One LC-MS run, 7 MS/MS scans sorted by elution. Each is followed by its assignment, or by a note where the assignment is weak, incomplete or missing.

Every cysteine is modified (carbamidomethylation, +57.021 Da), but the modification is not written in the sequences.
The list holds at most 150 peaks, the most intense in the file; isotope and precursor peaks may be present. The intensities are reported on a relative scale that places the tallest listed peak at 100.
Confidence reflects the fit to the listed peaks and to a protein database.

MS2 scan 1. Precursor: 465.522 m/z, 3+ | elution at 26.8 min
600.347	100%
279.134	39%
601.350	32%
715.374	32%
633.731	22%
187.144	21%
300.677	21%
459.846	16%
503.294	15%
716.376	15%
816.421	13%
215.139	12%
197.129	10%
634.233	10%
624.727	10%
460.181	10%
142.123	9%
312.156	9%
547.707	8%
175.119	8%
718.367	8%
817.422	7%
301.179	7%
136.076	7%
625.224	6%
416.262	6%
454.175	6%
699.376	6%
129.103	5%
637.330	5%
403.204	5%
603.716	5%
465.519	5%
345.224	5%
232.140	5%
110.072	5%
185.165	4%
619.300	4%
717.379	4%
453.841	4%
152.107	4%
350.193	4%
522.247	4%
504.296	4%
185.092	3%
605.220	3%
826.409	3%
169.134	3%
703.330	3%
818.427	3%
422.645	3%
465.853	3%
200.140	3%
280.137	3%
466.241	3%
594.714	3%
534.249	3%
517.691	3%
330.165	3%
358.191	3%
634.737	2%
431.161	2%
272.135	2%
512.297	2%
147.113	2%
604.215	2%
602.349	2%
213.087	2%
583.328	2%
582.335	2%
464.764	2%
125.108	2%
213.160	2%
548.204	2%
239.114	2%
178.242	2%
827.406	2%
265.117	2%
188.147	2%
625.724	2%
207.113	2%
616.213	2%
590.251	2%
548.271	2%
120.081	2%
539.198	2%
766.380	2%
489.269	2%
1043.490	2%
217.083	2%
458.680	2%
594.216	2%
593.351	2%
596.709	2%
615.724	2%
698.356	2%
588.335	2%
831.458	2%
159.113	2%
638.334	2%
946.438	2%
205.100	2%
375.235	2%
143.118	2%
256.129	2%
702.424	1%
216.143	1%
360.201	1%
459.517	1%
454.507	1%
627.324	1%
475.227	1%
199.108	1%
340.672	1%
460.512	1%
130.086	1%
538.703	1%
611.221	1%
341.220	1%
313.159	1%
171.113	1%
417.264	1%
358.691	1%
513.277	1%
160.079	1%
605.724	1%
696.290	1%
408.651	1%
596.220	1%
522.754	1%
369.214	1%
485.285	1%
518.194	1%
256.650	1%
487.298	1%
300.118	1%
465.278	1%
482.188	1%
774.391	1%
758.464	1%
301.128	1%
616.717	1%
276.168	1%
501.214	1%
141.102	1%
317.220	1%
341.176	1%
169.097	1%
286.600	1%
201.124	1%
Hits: {"KGDMYVEMGGNR + a calcium ion in place of two protons (+37.947 Da) (site open)": 0.90}
Fragment annotation:
633.731	y11(2+)
459.846	p-NH3(3+)
634.233	y11(2+) 13C
624.727	y11-H2O(2+)
460.181	p-NH3(3+) 13C
547.707	y9(2+)
175.119	y1
136.076	immonium Y
625.224	y11-H2O(2+) 13C
403.204	y4
465.519	p(3+)
605.220	y10(2+)
422.645	b7-NH3(2+)
465.853	p(3+) 13C
534.249	y5
634.737	y11(2+) 13C2
431.161	b7(2+)
272.135	y2-NH3
548.204	y9(2+) 13C
625.724	y11-H2O(2+) 13C2
539.198	y9-NH3(2+)
596.709	y10-NH3(2+)
459.517	p-H2O(3+)
460.512	p-NH3(3+) 13C2
538.703	y9-H2O(2+)
605.724	y10(2+) 13C
596.220	y10-H2O(2+)
482.188	y8(2+)
169.097	b2-NH3

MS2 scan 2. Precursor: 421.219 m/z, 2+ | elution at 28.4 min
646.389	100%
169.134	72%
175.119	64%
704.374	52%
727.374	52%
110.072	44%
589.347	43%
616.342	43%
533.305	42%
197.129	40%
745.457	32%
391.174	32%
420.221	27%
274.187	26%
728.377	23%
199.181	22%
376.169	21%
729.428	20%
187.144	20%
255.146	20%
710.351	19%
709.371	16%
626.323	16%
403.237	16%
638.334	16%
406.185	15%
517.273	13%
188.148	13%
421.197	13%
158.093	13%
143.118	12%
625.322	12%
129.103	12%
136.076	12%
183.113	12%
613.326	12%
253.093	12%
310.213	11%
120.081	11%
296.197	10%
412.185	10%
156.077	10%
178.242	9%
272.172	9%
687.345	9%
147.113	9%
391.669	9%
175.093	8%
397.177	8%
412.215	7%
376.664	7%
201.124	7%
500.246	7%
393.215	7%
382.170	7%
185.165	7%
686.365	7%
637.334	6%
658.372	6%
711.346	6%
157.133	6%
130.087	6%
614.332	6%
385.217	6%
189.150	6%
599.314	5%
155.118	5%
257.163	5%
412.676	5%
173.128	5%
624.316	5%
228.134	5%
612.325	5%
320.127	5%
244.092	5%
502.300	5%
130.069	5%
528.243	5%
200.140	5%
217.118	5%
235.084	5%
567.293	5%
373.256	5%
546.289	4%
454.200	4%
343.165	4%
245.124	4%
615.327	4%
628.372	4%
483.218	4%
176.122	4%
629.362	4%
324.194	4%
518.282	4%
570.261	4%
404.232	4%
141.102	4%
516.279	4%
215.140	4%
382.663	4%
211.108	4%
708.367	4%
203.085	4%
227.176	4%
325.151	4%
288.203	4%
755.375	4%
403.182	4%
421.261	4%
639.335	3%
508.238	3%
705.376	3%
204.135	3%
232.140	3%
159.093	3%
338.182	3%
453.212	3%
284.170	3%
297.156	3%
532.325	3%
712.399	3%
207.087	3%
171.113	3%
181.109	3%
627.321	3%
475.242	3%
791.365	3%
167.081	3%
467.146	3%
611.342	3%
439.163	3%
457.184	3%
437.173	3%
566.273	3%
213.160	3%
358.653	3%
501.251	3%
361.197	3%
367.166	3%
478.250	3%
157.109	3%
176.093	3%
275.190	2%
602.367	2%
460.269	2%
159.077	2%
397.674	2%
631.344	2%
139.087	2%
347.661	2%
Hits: {"HN[Deamidated]GFLPR": 0.95}
Fragment annotation:
175.119	y1
704.374	y6
110.072	immonium H
589.347	y5
255.146	y2-NH3
158.093	y1-NH3
253.093	b2
120.081	immonium F
272.172	y2
687.345	y6-NH3
412.215	p-H2O(2+)
320.127	internal N[Deamidated]GF
235.084	b2-H2O
176.122	y1 13C
705.376	y6 13C
532.325	y4
457.184	b4
157.109	y1-H2O

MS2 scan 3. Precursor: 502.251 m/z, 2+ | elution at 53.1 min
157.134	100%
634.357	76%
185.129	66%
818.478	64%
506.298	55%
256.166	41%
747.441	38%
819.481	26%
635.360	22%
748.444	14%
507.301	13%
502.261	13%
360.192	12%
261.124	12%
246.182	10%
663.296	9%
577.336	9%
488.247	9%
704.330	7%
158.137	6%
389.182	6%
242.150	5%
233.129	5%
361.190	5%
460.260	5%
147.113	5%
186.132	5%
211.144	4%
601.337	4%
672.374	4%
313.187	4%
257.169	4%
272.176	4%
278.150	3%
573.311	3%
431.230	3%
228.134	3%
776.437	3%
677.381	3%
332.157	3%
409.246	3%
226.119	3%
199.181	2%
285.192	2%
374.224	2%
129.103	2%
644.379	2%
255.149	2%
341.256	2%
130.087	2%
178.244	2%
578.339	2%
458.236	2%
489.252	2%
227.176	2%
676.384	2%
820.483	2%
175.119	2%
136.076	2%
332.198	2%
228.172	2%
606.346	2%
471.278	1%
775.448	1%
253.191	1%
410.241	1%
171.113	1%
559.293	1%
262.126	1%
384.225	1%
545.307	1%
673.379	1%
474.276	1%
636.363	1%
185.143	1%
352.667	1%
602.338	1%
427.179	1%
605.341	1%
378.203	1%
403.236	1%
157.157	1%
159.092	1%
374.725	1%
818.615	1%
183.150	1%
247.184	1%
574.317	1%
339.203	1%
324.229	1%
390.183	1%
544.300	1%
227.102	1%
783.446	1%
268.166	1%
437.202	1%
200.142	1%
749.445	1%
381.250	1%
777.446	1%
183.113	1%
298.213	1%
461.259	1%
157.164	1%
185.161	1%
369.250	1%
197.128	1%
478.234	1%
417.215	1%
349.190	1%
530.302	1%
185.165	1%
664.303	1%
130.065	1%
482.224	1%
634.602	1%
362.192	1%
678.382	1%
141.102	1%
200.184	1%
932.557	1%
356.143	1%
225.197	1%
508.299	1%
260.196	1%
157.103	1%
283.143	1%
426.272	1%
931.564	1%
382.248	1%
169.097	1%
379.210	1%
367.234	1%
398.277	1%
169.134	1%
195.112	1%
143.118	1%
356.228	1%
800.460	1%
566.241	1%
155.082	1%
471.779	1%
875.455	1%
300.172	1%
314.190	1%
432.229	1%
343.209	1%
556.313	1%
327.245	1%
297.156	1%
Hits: no confident match

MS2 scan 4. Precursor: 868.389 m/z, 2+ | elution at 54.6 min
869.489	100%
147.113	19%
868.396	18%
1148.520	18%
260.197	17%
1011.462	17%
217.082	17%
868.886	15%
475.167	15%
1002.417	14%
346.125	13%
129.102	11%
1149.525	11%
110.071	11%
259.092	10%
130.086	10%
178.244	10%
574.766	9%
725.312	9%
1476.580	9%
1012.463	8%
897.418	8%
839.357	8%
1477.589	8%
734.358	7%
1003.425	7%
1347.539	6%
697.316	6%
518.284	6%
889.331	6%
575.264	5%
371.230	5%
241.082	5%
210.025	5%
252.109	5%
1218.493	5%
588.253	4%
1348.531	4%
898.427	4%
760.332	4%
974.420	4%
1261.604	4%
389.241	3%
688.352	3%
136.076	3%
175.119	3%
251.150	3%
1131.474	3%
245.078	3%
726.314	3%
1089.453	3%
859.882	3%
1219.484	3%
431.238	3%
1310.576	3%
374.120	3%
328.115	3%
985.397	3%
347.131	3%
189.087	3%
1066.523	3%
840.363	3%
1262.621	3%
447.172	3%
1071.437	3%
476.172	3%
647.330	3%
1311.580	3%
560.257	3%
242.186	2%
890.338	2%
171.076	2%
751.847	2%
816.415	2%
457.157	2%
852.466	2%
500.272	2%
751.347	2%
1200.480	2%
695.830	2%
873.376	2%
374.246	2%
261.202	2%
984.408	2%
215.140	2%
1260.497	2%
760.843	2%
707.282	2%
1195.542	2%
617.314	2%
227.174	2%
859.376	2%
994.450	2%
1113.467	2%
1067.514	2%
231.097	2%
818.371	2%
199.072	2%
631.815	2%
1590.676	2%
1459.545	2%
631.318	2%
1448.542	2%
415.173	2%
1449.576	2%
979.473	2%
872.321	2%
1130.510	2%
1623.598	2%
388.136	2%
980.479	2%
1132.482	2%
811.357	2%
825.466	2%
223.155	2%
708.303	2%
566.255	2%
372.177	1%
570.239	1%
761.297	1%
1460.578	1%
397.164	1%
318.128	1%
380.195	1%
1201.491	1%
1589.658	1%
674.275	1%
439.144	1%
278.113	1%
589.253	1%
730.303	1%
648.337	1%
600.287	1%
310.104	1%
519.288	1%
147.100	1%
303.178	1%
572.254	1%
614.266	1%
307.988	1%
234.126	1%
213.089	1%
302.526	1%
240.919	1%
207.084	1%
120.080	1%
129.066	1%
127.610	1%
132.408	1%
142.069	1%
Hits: {"TDEELHNYSEEELK": 0.99}
Fragment annotation:
147.113	y1
1148.520	y9
260.197	y2
1011.462	y8
217.082	b2
475.167	b4
1002.417	b8
346.125	b3
129.102	y1-H2O
1149.525	y9 13C
110.071	immonium H
259.092	internal EE
130.086	y1-NH3
574.766	y9(2+)
725.312	b6
1476.580	b12
1012.463	y8 13C
897.418	y7
839.357	b7
1477.589	b12 13C
734.358	y6
1003.425	b8 13C
1347.539	b11
697.316	a6
518.284	y4
575.264	y9(2+) 13C
371.230	y3-H2O
241.082	internal EE-H2O
252.109	internal HN
1218.493	b10
588.253	b5
1348.531	b11 13C
898.427	y7 13C
974.420	a8
1261.604	y10
389.241	y3
136.076	immonium Y
251.150	internal LH
245.078	internal DE
726.314	b6 13C
1089.453	b9
859.882	p-NH3(2+)
374.120	internal DEE
328.115	b3-H2O
985.397	b8-NH3
347.131	b3 13C
189.087	a2
840.363	b7 13C
447.172	a4
1071.437	b9-H2O
476.172	b4 13C
647.330	y5
560.257	a5
242.186	y2-H2O
751.847	y12-NH3(2+)
457.157	b4-H2O
500.272	y4-H2O
751.347	y12-H2O(2+)
1200.480	b10-H2O
695.830	y11(2+)
261.202	y2 13C
984.408	b8-H2O
859.376	p-H2O(2+)
994.450	y8-NH3
231.097	internal EE-CO
199.072	b2-H2O
1459.545	b12-NH3
415.173	internal HNY
1130.510	y9-H2O
388.136	internal EEE
811.357	a7
223.155	internal LH-CO
566.255	y9-NH3(2+)
372.177	internal EEL
570.239	b5-H2O
318.128	a3
380.195	internal ELH
1201.491	b10-H2O 13C
1589.658	b13
674.275	b11(2+)
278.113	internal NY
589.253	b5 13C
648.337	y5 13C
519.288	y4 13C

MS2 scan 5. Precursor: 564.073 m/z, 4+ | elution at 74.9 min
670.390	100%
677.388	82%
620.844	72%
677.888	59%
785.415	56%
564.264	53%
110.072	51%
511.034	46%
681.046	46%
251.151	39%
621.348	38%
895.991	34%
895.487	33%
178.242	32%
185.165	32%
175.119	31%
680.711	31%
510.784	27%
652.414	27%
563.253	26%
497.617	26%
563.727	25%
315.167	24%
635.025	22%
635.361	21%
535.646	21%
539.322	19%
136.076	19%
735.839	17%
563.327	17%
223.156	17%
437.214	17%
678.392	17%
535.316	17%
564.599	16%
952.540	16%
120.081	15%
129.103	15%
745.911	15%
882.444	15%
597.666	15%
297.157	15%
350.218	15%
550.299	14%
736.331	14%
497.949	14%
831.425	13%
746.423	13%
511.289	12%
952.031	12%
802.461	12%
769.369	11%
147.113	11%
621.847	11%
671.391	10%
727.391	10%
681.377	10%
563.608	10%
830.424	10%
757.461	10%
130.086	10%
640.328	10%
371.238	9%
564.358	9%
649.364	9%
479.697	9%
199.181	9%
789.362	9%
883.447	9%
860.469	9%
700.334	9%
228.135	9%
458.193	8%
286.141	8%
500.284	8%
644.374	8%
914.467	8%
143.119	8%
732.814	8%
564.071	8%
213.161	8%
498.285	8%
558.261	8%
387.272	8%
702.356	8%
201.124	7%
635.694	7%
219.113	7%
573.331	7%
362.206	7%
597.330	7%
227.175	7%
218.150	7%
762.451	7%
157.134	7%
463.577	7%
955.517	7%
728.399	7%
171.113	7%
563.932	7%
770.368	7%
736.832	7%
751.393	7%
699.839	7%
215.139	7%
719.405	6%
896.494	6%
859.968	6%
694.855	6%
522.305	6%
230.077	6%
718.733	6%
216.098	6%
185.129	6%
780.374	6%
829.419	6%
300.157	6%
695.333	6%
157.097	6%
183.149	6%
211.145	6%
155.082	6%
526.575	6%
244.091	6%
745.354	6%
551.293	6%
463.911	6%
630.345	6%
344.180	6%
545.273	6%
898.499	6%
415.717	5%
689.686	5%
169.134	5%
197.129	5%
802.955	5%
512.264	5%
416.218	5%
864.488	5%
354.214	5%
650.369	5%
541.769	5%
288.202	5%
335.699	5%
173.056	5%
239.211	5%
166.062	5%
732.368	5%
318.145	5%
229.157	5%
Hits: {"VLHLADLHLGYRPDLPAPVR isolated at M+1": 0.99}
Fragment annotation:
677.388	y12(2+)
620.844	y11(2+)
677.888	y12(2+) 13C
110.072	immonium H
511.034	y18(4+) 13C
681.046	y18(3+) 13C
621.348	y11(2+) 13C
895.991	y16(2+) 13C
895.487	y16(2+)
185.165	a2
175.119	y1
680.711	y18(3+)
510.784	y18(4+)
652.414	y6
497.617	y13(3+)
635.025	y17(3+)
635.361	y17(3+) 13C
539.322	y5
136.076	immonium Y
437.214	internal HLAD
678.392	y12(2+) 13C2
535.316	b10(2+)
952.540	y17(2+) 13C
745.911	y13(2+)
597.666	y16(3+) 13C
350.218	b3
497.949	y13(3+) 13C
511.289	y18(4+) 13C2
952.031	y17(2+)
802.461	y14(2+)
621.847	y11(2+) 13C2
681.377	y18(3+) 13C2
371.238	y3
649.364	b6
860.469	y15(2+) 13C
213.161	b2
498.285	y13(3+) 13C2
635.694	y17(3+) 13C2
597.330	y16(3+)
762.451	b7
896.494	y16(2+) 13C2
859.968	y15(2+)
522.305	y5-NH3
300.157	internal LAD
802.955	y14(2+) 13C
864.488	y8
354.214	y3-NH3
650.369	b6 13C

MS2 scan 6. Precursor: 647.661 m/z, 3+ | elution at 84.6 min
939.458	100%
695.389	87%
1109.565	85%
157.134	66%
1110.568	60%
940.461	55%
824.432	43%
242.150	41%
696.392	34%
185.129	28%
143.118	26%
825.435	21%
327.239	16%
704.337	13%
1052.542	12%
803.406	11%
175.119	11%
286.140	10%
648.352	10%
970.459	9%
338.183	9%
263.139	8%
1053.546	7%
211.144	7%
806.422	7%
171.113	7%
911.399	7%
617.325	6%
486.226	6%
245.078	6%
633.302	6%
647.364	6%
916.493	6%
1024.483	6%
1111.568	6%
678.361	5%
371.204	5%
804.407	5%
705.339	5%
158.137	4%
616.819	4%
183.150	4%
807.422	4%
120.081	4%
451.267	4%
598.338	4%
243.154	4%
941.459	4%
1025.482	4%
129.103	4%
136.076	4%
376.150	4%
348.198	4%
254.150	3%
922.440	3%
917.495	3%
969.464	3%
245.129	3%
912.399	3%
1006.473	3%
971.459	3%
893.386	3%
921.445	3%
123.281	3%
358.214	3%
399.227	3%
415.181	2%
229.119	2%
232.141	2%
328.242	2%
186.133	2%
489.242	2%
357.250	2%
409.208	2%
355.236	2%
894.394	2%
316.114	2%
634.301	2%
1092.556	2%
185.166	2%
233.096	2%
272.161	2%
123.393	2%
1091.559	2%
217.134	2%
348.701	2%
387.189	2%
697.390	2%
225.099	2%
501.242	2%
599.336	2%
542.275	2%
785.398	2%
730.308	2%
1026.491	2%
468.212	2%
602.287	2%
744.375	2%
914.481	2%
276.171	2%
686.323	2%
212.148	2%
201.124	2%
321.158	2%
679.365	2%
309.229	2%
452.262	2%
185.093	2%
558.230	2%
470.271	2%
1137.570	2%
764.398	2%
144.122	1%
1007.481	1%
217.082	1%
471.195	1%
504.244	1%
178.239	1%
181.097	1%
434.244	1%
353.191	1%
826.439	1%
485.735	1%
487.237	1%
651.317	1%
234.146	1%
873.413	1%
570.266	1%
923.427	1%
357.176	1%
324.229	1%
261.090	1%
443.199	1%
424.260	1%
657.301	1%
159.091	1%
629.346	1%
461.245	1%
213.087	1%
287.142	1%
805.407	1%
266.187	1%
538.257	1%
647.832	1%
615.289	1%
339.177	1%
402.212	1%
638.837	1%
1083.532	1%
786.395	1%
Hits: {"EMFKPDYIIVAFDHSK isolated at M+1": 0.90}
Fragment annotation:
1109.565	a9
1110.568	a9 13C
704.337	y6
803.406	y7
911.399	b7
633.302	b5
916.493	y8
1024.483	b8
1111.568	a9 13C2
371.204	y3
804.407	y7 13C
705.339	y6 13C
120.081	immonium F
1025.482	b8 13C
129.103	y1-H2O
136.076	immonium Y
917.495	y8 13C
912.399	b7 13C
1006.473	b8-H2O
893.386	b7-H2O
894.394	b7-H2O 13C
634.301	b5 13C
233.096	a2
1026.491	b8 13C2
686.323	y6-H2O
1137.570	b9
1007.481	b8-H2O 13C
353.191	y3-H2O
234.146	y2
261.090	b2
805.407	y7 13C2

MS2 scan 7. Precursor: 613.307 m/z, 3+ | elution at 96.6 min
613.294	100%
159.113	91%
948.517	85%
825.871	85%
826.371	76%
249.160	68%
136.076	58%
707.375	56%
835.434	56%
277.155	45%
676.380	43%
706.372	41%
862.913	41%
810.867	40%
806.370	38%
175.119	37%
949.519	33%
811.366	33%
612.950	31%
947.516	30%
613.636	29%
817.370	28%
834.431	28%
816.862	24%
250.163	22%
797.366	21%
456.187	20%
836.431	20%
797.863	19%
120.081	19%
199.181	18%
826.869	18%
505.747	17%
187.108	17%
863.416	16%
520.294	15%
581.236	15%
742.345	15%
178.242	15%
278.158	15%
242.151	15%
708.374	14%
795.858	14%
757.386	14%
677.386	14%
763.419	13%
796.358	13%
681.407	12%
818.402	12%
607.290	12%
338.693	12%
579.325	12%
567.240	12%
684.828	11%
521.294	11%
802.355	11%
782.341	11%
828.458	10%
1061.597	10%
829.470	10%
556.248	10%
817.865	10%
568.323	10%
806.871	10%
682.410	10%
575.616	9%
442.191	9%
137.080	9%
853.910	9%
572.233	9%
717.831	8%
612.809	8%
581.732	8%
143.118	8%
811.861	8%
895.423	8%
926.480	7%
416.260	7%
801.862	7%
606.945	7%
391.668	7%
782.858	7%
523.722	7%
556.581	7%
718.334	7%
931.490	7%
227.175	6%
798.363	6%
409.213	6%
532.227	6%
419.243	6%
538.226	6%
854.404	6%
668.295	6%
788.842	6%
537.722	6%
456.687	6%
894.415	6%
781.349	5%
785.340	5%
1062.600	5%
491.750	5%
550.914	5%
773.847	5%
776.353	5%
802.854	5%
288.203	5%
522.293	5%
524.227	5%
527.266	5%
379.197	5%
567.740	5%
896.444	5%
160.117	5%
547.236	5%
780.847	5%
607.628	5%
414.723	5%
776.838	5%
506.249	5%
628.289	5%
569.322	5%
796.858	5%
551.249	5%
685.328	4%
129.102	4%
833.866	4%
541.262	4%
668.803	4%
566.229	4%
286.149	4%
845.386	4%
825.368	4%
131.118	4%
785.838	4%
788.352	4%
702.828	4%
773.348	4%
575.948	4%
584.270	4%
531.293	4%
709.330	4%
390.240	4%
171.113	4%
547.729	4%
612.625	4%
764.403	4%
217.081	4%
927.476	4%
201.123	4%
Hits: {"ILQDLLFEAPEVQER with a calcium ion in place of two protons (+37.947 Da) (unlocalised)": 0.90}
Fragment annotation:
862.913	y14(2+)
806.370	y13(2+)
175.119	y1
797.366	y13-H2O(2+)
797.863	y13-H2O(2+) 13C
120.081	immonium F
199.181	a2
863.416	y14(2+) 13C
742.345	y12(2+)
757.386	y6
684.828	y11(2+)
806.871	y13(2+) 13C
853.910	y14-H2O(2+)
227.175	b2
798.363	y13-H2O(2+) 13C2
854.404	y14-H2O(2+) 13C
379.197	y6(2+)
628.289	y10(2+)
685.328	y11(2+) 13C
286.149	y2-H2O
531.293	y4

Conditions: The sample comes from Moorella thermoacetica ATCC 39073. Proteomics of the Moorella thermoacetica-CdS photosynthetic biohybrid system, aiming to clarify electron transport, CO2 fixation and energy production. Experimental condition: strain: ATCC 39073. The protein sample was treated with trypsin for digestion. The measurements used Orbitrap Fusion Lumos as the mass spectrometer and HCD for fragmentation.